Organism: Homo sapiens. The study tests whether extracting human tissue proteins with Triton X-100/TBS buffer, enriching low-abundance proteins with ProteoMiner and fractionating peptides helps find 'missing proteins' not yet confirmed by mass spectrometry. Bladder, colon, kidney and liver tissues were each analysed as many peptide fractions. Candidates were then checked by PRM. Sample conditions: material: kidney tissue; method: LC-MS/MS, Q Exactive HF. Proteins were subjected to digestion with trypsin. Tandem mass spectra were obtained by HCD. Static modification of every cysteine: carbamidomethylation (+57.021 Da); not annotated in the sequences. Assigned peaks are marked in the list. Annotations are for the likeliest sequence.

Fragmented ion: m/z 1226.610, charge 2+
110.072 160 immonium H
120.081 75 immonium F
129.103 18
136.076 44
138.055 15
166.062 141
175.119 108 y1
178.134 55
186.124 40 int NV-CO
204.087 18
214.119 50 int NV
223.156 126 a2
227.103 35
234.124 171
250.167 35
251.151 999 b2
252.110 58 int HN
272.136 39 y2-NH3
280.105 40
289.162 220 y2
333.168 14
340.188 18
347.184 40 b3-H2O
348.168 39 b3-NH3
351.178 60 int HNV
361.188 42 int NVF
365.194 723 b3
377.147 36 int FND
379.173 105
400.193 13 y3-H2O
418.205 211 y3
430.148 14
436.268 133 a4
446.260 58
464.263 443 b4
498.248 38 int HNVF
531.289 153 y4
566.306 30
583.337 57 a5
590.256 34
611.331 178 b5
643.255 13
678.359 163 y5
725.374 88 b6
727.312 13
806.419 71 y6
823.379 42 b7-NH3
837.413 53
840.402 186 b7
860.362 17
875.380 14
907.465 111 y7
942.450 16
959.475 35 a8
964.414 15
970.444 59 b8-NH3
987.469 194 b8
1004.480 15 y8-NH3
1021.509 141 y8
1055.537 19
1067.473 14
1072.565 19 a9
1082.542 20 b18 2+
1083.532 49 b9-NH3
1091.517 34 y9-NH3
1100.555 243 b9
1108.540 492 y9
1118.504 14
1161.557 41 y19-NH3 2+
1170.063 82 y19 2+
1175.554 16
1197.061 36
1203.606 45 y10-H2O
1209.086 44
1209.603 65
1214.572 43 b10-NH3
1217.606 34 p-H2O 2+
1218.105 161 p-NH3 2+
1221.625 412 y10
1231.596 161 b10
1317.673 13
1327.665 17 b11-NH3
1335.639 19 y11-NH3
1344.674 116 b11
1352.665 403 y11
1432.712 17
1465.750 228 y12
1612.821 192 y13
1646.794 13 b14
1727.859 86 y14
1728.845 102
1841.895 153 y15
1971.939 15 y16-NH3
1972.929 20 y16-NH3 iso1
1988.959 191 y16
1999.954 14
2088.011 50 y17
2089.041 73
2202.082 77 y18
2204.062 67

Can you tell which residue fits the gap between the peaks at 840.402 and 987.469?
The distance between the peaks is 147.067, which fits the residue mass of phenylalanine (F), 147.068.

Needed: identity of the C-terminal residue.
Arginine, symbol R.

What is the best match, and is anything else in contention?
{"LHNVFNDFLMLSNTQFIENR": "99%"}